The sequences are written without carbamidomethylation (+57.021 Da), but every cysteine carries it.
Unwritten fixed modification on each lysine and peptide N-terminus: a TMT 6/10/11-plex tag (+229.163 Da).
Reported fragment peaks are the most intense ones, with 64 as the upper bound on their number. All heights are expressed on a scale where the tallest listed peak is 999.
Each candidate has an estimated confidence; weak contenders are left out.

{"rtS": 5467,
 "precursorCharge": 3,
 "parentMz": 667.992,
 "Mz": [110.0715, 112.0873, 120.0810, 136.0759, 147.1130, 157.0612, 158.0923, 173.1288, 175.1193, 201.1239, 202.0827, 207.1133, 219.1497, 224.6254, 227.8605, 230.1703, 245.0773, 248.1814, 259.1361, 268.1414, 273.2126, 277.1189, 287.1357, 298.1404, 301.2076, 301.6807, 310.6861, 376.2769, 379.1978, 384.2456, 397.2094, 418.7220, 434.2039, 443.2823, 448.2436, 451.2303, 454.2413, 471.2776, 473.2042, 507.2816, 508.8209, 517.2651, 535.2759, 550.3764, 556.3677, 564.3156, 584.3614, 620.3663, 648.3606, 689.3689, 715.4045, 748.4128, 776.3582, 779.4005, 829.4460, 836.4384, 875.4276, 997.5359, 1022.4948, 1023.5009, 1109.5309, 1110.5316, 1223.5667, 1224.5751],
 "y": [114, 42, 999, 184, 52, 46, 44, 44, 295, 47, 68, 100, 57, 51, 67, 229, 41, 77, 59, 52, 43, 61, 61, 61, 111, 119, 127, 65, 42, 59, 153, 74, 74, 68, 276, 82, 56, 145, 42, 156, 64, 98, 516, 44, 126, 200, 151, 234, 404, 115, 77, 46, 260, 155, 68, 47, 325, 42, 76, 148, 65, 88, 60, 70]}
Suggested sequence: AM(+15.99)SIMNSFVN(-17.03)DIFER
Reliability: moderate, 70%
Neutral mass: 2000.954 Da
Explained peaks:
112.0873 → immonium R-17
120.0810 → immonium F
158.0923 → y(1)-17
173.1288 → int. SI-28
175.1193 → y(1)
201.1239 → int. SI
202.0827 → int. NS
230.1703 → cleaved tag
273.2126 → a(1)
277.1189 → int. FE
287.1357 → y(2)-17
301.2076 → b(1)
384.2456 → b(2)-64
434.2039 → y(3)-17
448.2436 → b(2)
451.2303 → y(3)
471.2776 → b(3)-64
473.2042 → int. N(-17.03)DIF
507.2816 → a(3)
517.2651 → b(3)-18
535.2759 → b(3)
564.3156 → y(4)
584.3614 → b(4)-64
620.3663 → a(4)
648.3606 → b(4)
715.4045 → b(5)-64
776.3582 → y(6)
779.4005 → b(5)
829.4460 → b(6)-64
875.4276 → y(7)
1022.4948 → y(8)
1109.5309 → y(9)
1110.5316 → y(9) isotope
1223.5667 → y(10)
1224.5751 → y(10) isotope

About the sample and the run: The sample comes from Drosophila melanogaster. Recorded for this sample: extract: iPOND streptavidin pull-down of EdU-labelled nascent chromatin; multiplexed conditions: EdU pulse and thymidine chase replicates. Protease: trypsin. These are HCD spectra.